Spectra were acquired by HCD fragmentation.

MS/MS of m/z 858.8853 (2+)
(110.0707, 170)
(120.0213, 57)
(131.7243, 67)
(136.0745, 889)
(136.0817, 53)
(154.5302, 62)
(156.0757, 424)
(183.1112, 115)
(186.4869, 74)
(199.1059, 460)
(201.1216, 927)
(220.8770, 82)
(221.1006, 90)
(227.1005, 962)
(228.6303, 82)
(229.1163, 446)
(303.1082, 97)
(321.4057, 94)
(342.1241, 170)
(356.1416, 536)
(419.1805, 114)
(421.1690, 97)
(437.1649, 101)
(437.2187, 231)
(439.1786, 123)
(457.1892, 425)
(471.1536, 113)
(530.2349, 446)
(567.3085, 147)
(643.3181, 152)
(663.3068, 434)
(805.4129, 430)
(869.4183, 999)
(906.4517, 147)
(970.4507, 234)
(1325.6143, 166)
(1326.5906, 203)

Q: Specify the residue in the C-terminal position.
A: Histidine [H].

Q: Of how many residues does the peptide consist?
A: The peptide is 15 residues long.

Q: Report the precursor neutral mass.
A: Applying (m/z − 1.00728) × 2 yields 1715.756 Da.

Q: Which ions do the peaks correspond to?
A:
  156.0757 y1 +H
  303.1082 y2 +M(+15.99)
  530.2349 y5 +GAV
  643.3181 y6 +L
  869.4183 y8 +PE
  970.4507 y9 +T
  1325.6143 y12 +PEE
  663.3068 y12^2+
  229.1163 b2 +EV
  805.4129 y8-64
  201.1216 a2
  199.1059 int. TP
  227.1005 int. PE
  356.1416 int. PEE
  457.1892 int. PEET
  567.3085 int. PELGAV
  110.0707 immonium H
  136.0745 immonium Y

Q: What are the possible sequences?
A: EVYPEETPELGAVM(+15.99)H [0.99]